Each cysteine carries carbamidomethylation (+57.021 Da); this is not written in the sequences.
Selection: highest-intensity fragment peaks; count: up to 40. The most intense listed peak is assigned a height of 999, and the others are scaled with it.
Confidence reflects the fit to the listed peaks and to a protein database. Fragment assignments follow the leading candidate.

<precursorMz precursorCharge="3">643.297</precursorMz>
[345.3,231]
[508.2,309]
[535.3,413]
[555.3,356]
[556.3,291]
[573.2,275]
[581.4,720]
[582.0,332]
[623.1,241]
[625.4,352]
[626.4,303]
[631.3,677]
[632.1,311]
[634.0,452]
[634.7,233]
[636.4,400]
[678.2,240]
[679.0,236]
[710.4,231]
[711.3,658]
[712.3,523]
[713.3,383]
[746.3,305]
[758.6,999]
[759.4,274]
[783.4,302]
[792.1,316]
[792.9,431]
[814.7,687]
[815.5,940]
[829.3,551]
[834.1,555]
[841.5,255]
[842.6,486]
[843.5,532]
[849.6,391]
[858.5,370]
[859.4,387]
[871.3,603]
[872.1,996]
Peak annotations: 345.3 y3, 508.2 y4, 535.3 y9++, 573.2 b10++, 636.4 y5, 746.3 b6, 783.4 y6, 841.5 b7-H2O, 858.5 y14++, 859.4 b7
Interpretation: VIDEECLNDGFQYTPK
Confidence: 0.90
Calculated mass: 1926.8669 Da
Bonds covered: 7 of 15
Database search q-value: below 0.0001
Precursor neutral mass: 1926.869 Da
Residues the ladder does not order: V1-I2, D3-C6, N8-G10, T14-K16

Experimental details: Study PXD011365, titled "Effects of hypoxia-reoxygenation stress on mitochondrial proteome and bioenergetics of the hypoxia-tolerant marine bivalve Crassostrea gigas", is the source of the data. In terms of species, the sample is from Magallana gigas. Experimental condition: material: gill mitochondria; extract: phosphoprotein-enriched mitochondrial proteins. Enzymatic digestion was performed using trypsin. Fragment m/z values are accurate only to about 0.5.